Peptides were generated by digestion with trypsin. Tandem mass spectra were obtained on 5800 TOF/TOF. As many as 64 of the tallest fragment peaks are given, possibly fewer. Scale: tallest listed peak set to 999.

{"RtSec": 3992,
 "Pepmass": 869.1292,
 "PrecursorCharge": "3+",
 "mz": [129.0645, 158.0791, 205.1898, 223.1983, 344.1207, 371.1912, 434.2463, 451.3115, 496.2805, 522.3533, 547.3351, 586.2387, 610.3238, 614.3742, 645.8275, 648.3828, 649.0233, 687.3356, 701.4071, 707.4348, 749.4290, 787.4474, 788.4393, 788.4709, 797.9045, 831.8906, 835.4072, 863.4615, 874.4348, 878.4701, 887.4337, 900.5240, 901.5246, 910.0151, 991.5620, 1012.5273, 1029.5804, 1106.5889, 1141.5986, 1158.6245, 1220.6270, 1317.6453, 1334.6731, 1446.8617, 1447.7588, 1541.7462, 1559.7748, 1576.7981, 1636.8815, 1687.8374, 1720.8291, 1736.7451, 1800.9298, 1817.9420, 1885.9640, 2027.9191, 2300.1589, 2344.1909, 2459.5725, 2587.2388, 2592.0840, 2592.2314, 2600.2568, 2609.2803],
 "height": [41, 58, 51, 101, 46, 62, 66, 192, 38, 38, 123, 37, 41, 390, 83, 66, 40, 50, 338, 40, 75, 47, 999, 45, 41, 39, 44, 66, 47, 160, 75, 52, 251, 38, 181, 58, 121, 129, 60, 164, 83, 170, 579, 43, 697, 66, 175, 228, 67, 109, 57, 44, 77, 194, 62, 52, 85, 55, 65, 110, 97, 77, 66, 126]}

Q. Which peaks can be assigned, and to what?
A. 788.4393 [y4], 1447.7588 [b10], 1334.6731 [b9], 614.3742 [y2], 701.4071 [y3], 901.5246 [y5], 1576.7981 [b11], 1817.9420 [b13], 451.3115 [y1], 991.5620 [b6], 1559.7748 [b11-NH3], 1317.6453 [b9-NH3], 1158.6245 [y7], 878.4701 [b5], 1106.5889 [b7], 547.3351 [b2], 1029.5804 [y6], 1687.8374 [b12-NH3], 1220.6270 [b8], 1800.9298 [b13-NH3], 749.4290 [b4], 434.2463 [b1], 648.3828 [b3], 863.4615 [prec-NH3^3+], 371.1912 [int. IEQ], 1141.5986 [y7-NH3], 344.1207 [int. DNN]

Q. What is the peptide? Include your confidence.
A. [+304.2054]-ELTTEIDNNIEQISSYK[+304.2054] - almost certain

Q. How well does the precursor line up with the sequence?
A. The calculated m/z is 869.1321, so the error is -3.3 ppm.